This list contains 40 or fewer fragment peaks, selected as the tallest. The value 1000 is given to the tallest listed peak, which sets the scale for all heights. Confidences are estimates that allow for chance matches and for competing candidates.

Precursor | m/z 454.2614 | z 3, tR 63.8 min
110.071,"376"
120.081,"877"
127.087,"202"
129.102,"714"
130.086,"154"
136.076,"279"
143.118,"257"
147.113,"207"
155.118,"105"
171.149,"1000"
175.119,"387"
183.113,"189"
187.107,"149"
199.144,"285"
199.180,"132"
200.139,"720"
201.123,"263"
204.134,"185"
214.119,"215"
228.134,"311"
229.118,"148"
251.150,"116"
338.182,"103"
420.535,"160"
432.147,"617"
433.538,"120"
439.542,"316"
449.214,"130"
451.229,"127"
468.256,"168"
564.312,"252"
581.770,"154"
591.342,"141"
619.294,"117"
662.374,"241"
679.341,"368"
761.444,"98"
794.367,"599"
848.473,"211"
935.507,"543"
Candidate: VVNLSSVAHHLGK, probability 99%
Mods: none; Taxon: Bos taurus; Measured neutral mass: 1359.762 Da; Order taken from the database: N3-L4, H9-L11
Assigned peaks:
| m/z | ion |
|---|---|
| 147.113 | y(1) |
| 204.134 | y(2) |
| 591.342 | y(5) |
| 662.374 | y(6) |
| 761.444 | y(7) |
| 848.473 | y(8) |
| 935.507 | y(9) |
| 468.256 | y(9)²⁺ |
| 199.144 | b(2) |
| 129.102 | y(1)-H2O |
| 130.086 | y(1)-NH3 |
| 187.107 | y(2)-NH3 |
| 171.149 | a(2) |
| 110.071 | imm H |

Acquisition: The sample originates from Bos taurus. Experimental condition: material: rod outer segment membranes. The proteins underwent trypsin digestion. The measurements used Orbitrap Exploris 480 as the mass spectrometer and HCD for fragmentation.